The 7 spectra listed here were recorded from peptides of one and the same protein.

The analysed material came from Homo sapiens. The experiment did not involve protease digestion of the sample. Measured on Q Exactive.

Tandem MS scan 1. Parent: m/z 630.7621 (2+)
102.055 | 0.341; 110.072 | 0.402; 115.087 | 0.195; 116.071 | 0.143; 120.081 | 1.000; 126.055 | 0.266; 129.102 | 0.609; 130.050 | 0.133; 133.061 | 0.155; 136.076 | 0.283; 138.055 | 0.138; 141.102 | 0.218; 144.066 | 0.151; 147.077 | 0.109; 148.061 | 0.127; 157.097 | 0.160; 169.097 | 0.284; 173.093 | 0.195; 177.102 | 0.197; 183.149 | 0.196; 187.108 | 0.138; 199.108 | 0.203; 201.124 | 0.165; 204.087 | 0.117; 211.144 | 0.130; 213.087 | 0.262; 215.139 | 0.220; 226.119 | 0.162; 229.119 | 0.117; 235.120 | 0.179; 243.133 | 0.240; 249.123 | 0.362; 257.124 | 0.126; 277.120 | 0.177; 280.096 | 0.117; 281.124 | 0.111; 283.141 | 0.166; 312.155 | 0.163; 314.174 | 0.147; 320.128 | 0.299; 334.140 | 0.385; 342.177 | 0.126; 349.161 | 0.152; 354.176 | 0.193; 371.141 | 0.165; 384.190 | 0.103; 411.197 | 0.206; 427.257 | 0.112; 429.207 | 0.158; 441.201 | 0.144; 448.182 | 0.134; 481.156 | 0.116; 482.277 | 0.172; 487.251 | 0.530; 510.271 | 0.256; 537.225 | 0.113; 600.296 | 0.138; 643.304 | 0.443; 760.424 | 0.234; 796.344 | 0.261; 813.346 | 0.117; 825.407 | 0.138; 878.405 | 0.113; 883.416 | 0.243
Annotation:
133.061	y2
280.096	y3
448.182	y5
796.344	y8
277.120	b2
334.140	b3
813.346	b7
384.190	y5-CH4SO
249.123	a2
283.141	internal-NPA
349.161	internal-PHN
102.055	immonium E
110.072	immonium H
120.081	immonium F
Best hit: FEGMPHNPAM[+15.9949]GG
Reliability: almost certain, 98%
Lower-ranked matches: none found

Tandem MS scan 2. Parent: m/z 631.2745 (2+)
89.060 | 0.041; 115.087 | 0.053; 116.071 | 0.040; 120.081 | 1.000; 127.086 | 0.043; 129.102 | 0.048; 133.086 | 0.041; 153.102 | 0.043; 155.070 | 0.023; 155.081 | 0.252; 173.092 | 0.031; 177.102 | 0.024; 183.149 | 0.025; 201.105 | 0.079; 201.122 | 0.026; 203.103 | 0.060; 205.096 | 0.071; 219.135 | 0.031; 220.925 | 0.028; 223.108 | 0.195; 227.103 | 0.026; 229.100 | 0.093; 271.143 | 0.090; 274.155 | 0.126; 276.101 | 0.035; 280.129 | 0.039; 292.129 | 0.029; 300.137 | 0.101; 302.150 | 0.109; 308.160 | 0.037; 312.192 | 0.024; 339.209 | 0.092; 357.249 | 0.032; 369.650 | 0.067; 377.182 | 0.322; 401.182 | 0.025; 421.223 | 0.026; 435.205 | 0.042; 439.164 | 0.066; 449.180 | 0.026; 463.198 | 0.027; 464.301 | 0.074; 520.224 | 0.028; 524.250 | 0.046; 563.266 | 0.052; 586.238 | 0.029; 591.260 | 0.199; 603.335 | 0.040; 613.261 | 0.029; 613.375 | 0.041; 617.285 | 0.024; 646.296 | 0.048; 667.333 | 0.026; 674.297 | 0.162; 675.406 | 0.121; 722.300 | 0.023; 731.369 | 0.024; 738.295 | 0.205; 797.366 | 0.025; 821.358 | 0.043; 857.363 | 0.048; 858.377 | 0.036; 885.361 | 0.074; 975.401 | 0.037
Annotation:
223.108	y2
280.129	y3
377.182	y4
524.250	y5
229.100	b2
300.137	b3
463.198	b4
520.224	b5
591.260	b6
738.295	b7
885.361	b8
205.096	y2-H2O
674.297	b7-CH4SO
201.105	a2
435.205	a4
563.266	a6
857.363	a8
127.086	internal-PG-CO
155.081	internal-PG
276.101	internal-GAM[+15.9949]
292.129	internal-AYG
302.150	internal-FPG
439.164	internal-YGAM[+15.9949]
120.081	immonium F
Best hit: PMAYGAM[+15.9949]FPGFG
Reliability: almost certain, 99%
Lower-ranked matches: none found

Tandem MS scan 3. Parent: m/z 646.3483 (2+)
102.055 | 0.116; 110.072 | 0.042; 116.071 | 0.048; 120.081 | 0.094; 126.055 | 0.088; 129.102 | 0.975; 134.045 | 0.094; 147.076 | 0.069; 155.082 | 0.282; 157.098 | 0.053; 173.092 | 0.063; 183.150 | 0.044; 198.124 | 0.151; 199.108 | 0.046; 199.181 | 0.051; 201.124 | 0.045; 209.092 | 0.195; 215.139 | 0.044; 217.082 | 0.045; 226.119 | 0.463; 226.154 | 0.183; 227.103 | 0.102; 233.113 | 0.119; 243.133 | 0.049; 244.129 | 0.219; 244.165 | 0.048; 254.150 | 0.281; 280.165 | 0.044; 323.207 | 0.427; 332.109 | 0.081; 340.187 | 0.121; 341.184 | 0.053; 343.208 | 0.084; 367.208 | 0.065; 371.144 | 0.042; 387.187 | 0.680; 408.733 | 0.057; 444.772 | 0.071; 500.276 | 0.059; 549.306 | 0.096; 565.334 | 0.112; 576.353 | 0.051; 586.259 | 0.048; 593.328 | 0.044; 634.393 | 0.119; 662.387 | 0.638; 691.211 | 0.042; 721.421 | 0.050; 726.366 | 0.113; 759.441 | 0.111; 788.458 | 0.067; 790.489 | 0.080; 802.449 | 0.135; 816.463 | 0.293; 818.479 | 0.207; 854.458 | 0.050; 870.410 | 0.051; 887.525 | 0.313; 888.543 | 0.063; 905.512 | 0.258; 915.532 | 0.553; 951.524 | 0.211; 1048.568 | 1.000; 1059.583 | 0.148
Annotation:
134.045	y1
233.113	y2
387.187	y4
500.276	y5
726.366	y7
854.458	y8
951.524	y9
1048.568	y10
244.129	b2
341.184	b3
905.512	b8
1059.583	b10
226.119	b2-H2O
227.103	b2-NH3
549.306	b5-NH3
254.150	internal-PGV
323.207	internal-KPP
340.187	internal-PEL
565.334	internal-PKPEL
593.328	internal-PELPGV
662.387	internal-PPKPEL
102.055	immonium E
Best hit: DKPPKPELPGVD
Reliability: almost certain, 99%
Lower-ranked matches: none found

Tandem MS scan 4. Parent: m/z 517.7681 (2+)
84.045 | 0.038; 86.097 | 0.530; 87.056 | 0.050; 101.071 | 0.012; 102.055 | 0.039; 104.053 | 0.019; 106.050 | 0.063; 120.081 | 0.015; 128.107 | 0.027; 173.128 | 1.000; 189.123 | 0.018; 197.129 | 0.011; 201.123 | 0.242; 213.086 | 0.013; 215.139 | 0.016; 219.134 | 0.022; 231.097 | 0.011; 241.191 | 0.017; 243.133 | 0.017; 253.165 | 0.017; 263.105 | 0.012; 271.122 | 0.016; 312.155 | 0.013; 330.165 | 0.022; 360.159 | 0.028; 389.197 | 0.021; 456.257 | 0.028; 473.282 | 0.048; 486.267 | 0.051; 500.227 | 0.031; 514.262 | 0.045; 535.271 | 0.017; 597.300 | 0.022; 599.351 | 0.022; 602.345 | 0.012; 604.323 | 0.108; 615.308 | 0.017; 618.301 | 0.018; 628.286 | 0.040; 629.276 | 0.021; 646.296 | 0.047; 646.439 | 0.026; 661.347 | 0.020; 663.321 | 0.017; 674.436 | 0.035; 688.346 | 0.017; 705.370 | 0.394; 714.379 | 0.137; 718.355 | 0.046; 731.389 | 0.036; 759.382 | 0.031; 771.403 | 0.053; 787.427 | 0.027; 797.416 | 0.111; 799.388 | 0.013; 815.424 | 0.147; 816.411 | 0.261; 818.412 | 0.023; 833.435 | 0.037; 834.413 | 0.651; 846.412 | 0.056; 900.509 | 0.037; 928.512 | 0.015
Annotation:
189.123	y2
473.282	y4
604.323	y5
705.370	y6
834.413	y7
201.123	b2
330.165	b3
718.355	b6
846.412	b7
456.257	y4-NH3
688.346	y6-NH3
312.155	b3-H2O
173.128	a2
213.086	internal-ET-H2O
215.139	internal-LE-CO
231.097	internal-ET
243.133	internal-LE
389.197	internal-TMR
84.045	immonium E-H2O
86.097	immonium L/I
101.071	immonium Q
102.055	immonium E
104.053	immonium M
Best hit: SLETMRQLG
Reliability: almost certain, 99%
Lower-ranked matches: none found

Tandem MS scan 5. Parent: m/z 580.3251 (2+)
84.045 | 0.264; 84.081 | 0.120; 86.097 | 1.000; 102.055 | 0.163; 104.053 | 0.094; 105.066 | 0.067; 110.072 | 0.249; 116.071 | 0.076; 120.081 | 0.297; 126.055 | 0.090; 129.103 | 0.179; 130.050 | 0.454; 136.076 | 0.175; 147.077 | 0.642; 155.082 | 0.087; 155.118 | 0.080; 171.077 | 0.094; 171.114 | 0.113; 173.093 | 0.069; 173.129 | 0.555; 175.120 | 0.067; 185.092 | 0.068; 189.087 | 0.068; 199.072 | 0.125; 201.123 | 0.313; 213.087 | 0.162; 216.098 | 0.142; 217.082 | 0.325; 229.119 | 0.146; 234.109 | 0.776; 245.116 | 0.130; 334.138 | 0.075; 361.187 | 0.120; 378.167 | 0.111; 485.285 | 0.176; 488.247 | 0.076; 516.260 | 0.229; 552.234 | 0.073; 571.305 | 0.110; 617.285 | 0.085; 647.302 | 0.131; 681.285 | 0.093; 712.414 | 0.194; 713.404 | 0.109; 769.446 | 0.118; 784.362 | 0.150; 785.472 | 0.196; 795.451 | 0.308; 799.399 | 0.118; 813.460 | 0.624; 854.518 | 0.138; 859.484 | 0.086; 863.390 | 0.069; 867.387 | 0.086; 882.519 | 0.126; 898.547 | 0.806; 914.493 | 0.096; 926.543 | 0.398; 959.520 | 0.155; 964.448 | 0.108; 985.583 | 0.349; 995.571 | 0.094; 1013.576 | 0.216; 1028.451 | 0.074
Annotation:
147.077	y1
234.109	y2
959.520	y8
201.123	b2
485.285	b4
712.414	b6
813.460	b7
926.543	b8
1013.576	b9
130.050	y1-NH3
216.098	y2-H2O
217.082	y2-NH3
795.451	b7-H2O
995.571	b9-H2O
173.129	a2
898.547	a8
985.583	a9
84.045	immonium Q-NH3
86.097	immonium L/I
Best hit: SLQRLNTLSQ
Reliability: almost certain, 99%
Lower-ranked matches: none found

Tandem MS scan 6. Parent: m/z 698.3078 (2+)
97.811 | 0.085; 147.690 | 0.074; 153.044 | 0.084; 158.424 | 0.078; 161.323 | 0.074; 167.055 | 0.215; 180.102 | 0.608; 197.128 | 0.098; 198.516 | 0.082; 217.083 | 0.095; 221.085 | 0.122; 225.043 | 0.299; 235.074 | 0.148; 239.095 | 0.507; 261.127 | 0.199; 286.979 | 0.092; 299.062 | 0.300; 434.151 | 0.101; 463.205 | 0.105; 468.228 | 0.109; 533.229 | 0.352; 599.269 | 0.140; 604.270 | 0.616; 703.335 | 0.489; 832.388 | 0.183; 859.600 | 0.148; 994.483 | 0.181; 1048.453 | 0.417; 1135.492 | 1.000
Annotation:
533.229	y5
604.270	y6
703.335	y7
832.388	y8
1048.453	y10
1135.492	y11
261.127	b2
197.128	b2-CH4SO
217.083	internal-SE
235.074	internal-M[+15.9949]S
Best hit: IM[+15.9949]SSEEVAGGRED
Reliability: almost certain, 99%
Lower-ranked matches: none found

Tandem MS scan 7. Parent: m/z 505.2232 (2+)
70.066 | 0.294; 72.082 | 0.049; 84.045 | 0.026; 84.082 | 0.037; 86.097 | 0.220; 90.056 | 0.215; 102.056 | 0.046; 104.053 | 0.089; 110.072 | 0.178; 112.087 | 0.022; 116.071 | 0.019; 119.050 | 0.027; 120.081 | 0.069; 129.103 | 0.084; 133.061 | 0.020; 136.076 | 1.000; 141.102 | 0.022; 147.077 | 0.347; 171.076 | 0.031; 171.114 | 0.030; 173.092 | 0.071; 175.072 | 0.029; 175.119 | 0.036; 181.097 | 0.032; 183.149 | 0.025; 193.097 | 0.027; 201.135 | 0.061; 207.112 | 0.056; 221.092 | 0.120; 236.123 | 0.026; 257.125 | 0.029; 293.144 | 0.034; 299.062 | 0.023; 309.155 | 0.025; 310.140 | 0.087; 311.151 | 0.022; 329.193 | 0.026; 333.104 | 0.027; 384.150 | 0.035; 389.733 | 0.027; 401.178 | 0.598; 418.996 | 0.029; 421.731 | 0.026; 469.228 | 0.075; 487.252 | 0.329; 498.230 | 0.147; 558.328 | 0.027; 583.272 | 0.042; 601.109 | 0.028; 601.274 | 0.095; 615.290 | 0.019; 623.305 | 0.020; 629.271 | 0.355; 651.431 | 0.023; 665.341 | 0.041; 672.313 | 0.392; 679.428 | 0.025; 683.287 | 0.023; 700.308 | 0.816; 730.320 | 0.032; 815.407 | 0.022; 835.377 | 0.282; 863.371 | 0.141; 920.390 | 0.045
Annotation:
90.056	y1
147.077	y2
310.140	y3
401.178	b3
498.230	b4
629.271	b5
700.308	b6
863.371	b7
920.390	b8
384.150	b3-NH3
683.287	b6-NH3
601.274	a5
672.313	a6
835.377	a7
193.097	internal-YG-CO
221.092	internal-YG
70.066	immonium P
84.045	immonium E-H2O
102.056	immonium E
104.053	immonium M
112.087	immonium R-NH3
136.076	immonium Y
Best hit: REDPMAYGA
Reliability: almost certain, 99%
Lower-ranked matches: none found

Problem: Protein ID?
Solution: Ameloblastin (AMBN, Q9NP70).

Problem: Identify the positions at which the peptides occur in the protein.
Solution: SLETMRQLG (43-51), SLQRLNTLSQ (52-61), DKPPKPELPGVD (171-182), IMSSEEVAGGRED (259-271), REDPMAYGA (269-277), PMAYGAMFPGFG (272-283), FEGMPHNPAMGG (289-300).

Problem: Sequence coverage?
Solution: Out of 447 residues, 68; that is 15%.